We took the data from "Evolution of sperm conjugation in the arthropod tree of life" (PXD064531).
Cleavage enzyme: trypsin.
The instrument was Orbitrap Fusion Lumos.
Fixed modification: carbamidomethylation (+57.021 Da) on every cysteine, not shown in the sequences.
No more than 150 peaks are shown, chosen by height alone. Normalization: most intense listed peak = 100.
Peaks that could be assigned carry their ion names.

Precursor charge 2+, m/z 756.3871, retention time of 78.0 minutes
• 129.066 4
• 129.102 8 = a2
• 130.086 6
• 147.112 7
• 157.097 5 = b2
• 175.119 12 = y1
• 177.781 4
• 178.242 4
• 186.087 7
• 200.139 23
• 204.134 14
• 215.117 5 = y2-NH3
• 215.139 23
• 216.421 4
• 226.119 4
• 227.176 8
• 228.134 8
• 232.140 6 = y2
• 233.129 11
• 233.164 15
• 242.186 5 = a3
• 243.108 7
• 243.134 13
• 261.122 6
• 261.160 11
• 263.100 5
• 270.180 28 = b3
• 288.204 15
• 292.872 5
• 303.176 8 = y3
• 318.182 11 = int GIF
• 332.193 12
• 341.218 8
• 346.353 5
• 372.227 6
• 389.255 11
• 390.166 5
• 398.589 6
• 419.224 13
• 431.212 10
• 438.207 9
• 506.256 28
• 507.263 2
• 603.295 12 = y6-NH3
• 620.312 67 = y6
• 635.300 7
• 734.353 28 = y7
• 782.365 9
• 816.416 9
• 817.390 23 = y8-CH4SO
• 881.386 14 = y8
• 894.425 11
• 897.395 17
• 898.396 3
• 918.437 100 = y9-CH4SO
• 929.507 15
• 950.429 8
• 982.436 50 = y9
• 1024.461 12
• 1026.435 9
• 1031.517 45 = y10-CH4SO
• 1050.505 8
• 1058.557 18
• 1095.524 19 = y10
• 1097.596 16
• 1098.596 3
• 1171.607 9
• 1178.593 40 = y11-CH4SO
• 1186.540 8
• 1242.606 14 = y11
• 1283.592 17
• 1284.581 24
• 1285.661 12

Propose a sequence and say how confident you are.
{"VGIFITM[Oxidation]NPGYAGR": 0.99}

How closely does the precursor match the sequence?
The mass error is -0.4 ppm, as the calculated m/z is 756.3874.

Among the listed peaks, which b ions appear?
b2 and b3.

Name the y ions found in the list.
y1, y2, y3, y6, y7, y8, y9, y10 and y11.

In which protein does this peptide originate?
Dynein heavy chain hydrolytic ATP-binding dynein motor region domain-containing protein (g.16178, A0A1B6FUW5, Cuerna arida), residues 325 to 338.